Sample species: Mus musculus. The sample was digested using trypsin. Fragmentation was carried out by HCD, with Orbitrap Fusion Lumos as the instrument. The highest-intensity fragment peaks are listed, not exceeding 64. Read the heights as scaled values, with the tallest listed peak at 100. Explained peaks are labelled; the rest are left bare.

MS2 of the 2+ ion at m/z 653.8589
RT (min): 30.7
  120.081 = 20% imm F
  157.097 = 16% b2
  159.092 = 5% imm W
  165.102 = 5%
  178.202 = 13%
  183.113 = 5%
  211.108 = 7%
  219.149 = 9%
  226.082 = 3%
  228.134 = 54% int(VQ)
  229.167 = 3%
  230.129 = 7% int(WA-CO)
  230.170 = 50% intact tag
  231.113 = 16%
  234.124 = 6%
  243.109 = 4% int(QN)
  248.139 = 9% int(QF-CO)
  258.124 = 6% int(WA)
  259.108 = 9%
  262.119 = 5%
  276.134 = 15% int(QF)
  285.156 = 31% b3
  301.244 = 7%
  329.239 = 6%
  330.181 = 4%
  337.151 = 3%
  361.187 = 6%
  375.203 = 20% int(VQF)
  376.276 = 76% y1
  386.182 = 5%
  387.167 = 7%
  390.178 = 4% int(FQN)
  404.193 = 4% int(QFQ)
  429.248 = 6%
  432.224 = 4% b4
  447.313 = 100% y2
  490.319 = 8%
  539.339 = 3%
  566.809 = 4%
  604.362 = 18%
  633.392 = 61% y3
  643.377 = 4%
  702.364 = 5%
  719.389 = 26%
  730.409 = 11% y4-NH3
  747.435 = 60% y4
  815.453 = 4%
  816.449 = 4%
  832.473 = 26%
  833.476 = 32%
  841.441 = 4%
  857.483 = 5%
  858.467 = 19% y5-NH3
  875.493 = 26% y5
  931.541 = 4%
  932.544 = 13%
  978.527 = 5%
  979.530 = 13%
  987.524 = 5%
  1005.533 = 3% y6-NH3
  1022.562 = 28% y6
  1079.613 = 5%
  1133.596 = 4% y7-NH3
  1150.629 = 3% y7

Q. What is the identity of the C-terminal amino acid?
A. That is lysine (K).

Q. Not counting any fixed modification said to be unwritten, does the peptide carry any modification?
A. Yes, specifically a TMT 6/10/11-plex tag on K9.

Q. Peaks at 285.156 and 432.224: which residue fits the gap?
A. Gap: 147.068 | Match: phenylalanine (F) | Residue mass: 147.068

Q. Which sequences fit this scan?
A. GVQFQNWAK[TMT6plex]
Confidence: almost certain, 99%
Could also be: none

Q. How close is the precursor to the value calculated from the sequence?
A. By calculation the m/z is 653.8589, which means an error of 0.0 ppm.